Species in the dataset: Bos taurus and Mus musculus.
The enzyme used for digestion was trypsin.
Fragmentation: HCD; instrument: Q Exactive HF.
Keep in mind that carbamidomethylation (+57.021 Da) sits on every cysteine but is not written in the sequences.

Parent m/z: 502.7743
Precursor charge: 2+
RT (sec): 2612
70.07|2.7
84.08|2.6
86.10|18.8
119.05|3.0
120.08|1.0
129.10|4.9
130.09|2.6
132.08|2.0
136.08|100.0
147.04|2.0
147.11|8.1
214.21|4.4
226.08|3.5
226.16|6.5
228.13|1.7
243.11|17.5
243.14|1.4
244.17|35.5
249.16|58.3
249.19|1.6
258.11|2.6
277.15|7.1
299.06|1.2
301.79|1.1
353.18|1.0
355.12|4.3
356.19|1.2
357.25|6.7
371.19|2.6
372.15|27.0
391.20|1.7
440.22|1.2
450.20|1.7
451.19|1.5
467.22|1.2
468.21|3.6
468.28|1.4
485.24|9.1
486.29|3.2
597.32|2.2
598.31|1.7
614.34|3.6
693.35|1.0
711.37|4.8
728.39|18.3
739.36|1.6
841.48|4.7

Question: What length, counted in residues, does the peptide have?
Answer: It has 8 residues.

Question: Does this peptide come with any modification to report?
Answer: No, none.

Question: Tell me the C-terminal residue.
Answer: Lysine (K)

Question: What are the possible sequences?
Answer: YLNQELPK
Estimated confidence: high
Not ruled out: none close

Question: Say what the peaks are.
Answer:
- immonium P, 70.07
- immonium K-NH3, 84.08
- immonium L/I, 86.10
- y1-H2O, 129.10
- y1-NH3, 130.09
- immonium Y, 136.08
- y1, 147.11
- y2-H2O, 226.16
- internal LN, 228.13
- internal NQ, 243.11
- internal EL, 243.14
- y2, 244.17
- a2, 249.16
- internal QE, 258.11
- b2, 277.15
- internal QEL-H2O, 353.18
- internal LNQ, 356.19
- y3, 357.25
- internal QEL, 371.19
- internal NQE, 372.15
- b3, 391.20
- internal LNQE, 485.24
- y4, 486.29
- y5-NH3, 597.32
- y6-NH3, 711.37
- y6, 728.39
- y7, 841.48

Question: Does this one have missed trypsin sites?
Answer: Count: 0.

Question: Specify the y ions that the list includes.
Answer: y1, y2, y3, y4, y6 and y7.